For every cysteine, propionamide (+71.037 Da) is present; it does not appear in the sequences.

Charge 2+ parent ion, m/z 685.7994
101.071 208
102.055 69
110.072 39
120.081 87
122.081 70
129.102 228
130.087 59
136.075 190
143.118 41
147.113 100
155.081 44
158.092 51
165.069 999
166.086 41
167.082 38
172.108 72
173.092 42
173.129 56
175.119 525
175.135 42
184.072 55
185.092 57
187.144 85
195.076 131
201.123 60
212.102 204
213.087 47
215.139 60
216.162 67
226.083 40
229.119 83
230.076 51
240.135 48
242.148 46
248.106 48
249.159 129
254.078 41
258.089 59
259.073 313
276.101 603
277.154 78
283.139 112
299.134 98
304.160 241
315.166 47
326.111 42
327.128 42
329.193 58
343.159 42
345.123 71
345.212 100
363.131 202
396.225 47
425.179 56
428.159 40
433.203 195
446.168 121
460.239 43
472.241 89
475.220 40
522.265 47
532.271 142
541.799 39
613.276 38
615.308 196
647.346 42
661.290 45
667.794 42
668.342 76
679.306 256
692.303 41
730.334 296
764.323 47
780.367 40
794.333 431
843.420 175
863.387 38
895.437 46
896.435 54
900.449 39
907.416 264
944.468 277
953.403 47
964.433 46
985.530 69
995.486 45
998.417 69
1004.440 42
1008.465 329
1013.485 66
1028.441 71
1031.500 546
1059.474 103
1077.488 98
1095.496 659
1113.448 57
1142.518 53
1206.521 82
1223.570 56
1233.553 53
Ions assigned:
101.071 imm(Q)
102.055 imm(E)
158.092 y1-NH3
175.119 y1
212.102 b2-CH4SO
248.106 a2
258.089 b2-H2O
259.073 b2-NH3
276.101 b2
299.134 b3-CH4SO
304.160 y2
345.123 b3-H2O
363.131 b3
433.203 y3
446.168 b4-H2O
475.220 internal-LDM[Oxidation]V
532.271 y4
615.308 y5-CH4SO
661.290 y5-H2O
679.306 y5
730.334 y6-CH4SO
794.333 y6
843.420 y7-CH4SO
907.416 y7
944.468 y8-CH4SO
1008.465 y8
1031.500 y9-CH4SO
1077.488 y9-H2O
1095.496 y9
1206.521 y10-NH3
Call: M[Oxidation]QSTLDM[Oxidation]VEER 0.99
Molecular formula: C53H91N15O23S2 | Theoretical neutral mass: 1369.5854 Da | Source protein: 1,3-beta-glucan synthase component FKS1-like domain-containing protein (PANT1444_LOCUS3370, A0A7S0HF34) | Location: 133-143 | Measured neutral mass: 1369.584 Da | Residues the ladder does not order: M1-Q2

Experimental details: The study isolates and characterises a virophage (PgVV-14T) that co-infects the alga Phaeocystis globosa together with the giant virus PgV-14T. Proteomics was done on purified viral particles, a virophage-only lysate, and infected versus control cells at early, middle and late infection (4, 6 and 8 h). Conditions of this sample: method: Q Exactive HF. The peptides result from digestion with trypsin. Acquired with HCD fragmentation.